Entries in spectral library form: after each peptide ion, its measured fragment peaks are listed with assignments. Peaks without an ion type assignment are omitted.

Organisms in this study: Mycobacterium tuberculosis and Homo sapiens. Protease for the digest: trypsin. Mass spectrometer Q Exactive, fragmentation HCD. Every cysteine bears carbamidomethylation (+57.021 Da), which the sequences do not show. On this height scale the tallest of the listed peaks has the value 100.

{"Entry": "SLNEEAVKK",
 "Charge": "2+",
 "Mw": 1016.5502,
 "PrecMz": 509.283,
 "mz": [101.107, 102.055, 129.102, 130.086, 147.112, 173.128, 201.087, 201.123, 216.097, 228.170, 244.093, 257.195, 259.091, 275.207, 315.164, 330.127, 373.133, 374.274, 444.172, 445.312, 574.355, 703.400, 800.411, 817.437],
 "rel": [2, 2, 62, 21, 23, 100, 2, 13, 2, 3, 12, 2, 3, 20, 2, 4, 8, 4, 17, 7, 7, 3, 3, 17],
 "label": ["Imm-K", "Imm-E", "y(1)-H2O", "y(1)-NH3", "y(1)", "a(2)", "int(EA)", "b(2)", "int(NE-CO)", "int(VK)", "int(NE)", "y(2)-H2O", "int(EE)", "y(2)", "b(3)", "int(EEA)", "int(NEE)", "y(3)", "int(NEEA)", "y(4)", "y(5)", "y(6)", "y(7)-NH3", "y(7)"]}
Est. probability: 99%

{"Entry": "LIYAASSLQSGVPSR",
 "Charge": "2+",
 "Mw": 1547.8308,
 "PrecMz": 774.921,
 "mz": [101.071, 136.075, 175.119, 199.180, 227.175, 306.144, 342.176, 359.203, 390.239, 602.323, 730.382, 843.465, 930.500, 1017.531, 1159.603, 1322.665],
 "rel": [25, 100, 39, 57, 37, 13, 18, 73, 13, 29, 31, 22, 22, 40, 25, 32],
 "label": ["Imm-Q", "Imm-Y", "y(1)", "a(2)", "b(2)", "int(YAA)", "y(3)-NH3", "y(3)", "b(3)", "y(6)", "y(7)", "y(8)", "y(9)", "y(10)", "y(12)", "y(13)"]}
Est. probability: 99%

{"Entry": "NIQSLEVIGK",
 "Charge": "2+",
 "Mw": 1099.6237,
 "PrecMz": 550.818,
 "mz": [101.071, 102.055, 129.102, 130.086, 147.112, 173.128, 183.113, 186.123, 198.087, 200.139, 201.123, 204.134, 211.107, 216.097, 228.134, 229.118, 242.150, 243.133, 311.171, 312.154, 317.218, 329.182, 330.165, 339.165, 342.201, 356.193, 416.286, 428.252, 429.233, 458.224, 539.282, 545.327, 658.410, 745.444, 855.492, 856.478, 873.501],
 "rel": [10, 3, 11, 6, 8, 10, 26, 6, 4, 100, 14, 31, 3, 4, 14, 5, 3, 10, 5, 7, 23, 4, 17, 5, 6, 3, 12, 4, 11, 8, 8, 7, 3, 12, 4, 10, 8],
 "label": ["Imm-Q", "Imm-E", "y(1)-H2O", "y(1)-NH3", "y(1)", "int(SL-CO)", "int(SL-H2O)", "y(2)-H2O", "int(QS-H2O)", "a(2)", "int(SL)", "y(2)", "b(2)-NH3", "int(QS)", "b(2)", "int(EV)", "int(IQ)", "int(LE)", "int(IQS-H2O)", "int(SLE-H2O)", "y(3)", "int(IQS)", "int(SLE)", "b(3)-NH3", "int(LEV)", "b(3)", "y(4)", "y(8)-H2O(2+)", "int(SLEV)", "int(QSLE)", "b(5)-NH3", "y(5)", "y(6)", "y(7)", "y(8)-H2O", "y(8)-NH3", "y(8)"]}
Est. probability: 99%